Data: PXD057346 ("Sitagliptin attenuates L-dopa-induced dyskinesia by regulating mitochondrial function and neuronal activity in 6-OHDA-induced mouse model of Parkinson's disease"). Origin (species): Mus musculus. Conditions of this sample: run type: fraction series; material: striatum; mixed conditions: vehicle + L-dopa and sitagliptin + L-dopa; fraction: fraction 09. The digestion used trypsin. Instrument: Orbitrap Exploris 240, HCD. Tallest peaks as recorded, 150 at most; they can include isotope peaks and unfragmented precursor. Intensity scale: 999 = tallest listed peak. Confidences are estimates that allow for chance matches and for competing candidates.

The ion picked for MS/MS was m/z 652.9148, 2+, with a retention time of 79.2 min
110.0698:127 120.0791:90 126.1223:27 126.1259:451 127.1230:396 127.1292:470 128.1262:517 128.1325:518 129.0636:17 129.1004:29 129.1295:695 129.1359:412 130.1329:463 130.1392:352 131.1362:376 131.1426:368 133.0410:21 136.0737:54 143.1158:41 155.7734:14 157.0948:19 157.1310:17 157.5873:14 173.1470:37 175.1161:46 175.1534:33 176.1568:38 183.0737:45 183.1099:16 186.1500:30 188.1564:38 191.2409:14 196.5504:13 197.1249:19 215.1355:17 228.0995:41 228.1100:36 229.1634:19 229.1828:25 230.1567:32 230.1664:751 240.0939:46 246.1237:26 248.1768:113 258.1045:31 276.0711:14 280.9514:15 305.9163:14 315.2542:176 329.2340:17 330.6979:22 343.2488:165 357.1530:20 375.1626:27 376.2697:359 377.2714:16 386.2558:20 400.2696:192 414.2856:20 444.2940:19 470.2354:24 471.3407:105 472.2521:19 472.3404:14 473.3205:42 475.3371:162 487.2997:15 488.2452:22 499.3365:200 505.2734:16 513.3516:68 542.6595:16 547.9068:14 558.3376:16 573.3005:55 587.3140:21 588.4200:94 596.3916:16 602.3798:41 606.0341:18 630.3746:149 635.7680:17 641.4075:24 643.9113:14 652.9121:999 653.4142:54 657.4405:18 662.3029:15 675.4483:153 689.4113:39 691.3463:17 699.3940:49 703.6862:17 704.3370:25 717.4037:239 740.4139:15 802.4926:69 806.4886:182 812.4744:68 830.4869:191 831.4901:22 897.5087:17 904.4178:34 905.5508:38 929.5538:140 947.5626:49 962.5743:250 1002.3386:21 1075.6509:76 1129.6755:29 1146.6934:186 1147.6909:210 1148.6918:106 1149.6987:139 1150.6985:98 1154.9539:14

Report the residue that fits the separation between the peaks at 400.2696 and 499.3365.
Subtraction gives 99.0669, which matches the residue mass of valine (V) (99.0684).

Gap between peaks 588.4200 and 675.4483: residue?
Observed 87.0283, residue mass 87.0320, matched to serine (S).

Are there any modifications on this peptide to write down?
Yes, report a TMT 6/10/11-plex tag on the N-terminus and a TMT 6/10/11-plex tag on K8.

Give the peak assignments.
126.12 reporter; 126.13 reporter; 127.12 reporter; 127.13 reporter; 128.13 reporter; 128.13 reporter; 129.10 int GV-CO; 129.13 reporter; 129.14 reporter; 130.13 reporter; 130.14 reporter; 131.14 reporter; 131.14 reporter; 157.09 int GV; 230.17 tag ion; 315.25 a1; 343.25 b1; 375.16 int GVMS; 376.27 y1; 377.27 y1 isotope; 400.27 b2; 471.34 a3; 472.34 a3 isotope; 475.34 y2; 499.34 b3; 588.42 y3; 602.38 a4; 630.37 b4; 643.91 p-H2O++; 652.91 p++; 653.41 p++ isotope; 657.44 y4-H2O; 675.45 y4; 689.41 a5; 699.39 b5-H2O; 717.40 b5; 802.49 a6; 806.49 y5; 812.47 b6-H2O; 830.49 b6; 831.49 b6 isotope; 905.55 y6; 929.55 b7; 962.57 y7

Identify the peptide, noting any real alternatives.
(tmt)-IGVMSLVK(tmt)
Posterior probability: 0.99

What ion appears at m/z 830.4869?
You are looking at b6 at m/z 830.4869, which corresponds to the first 6 residues (IGVMSL), charge 1+.

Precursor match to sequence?
The calculated m/z comes out at 652.9224, for an error of -11.7 ppm.

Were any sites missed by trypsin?
Missed cleavages: none.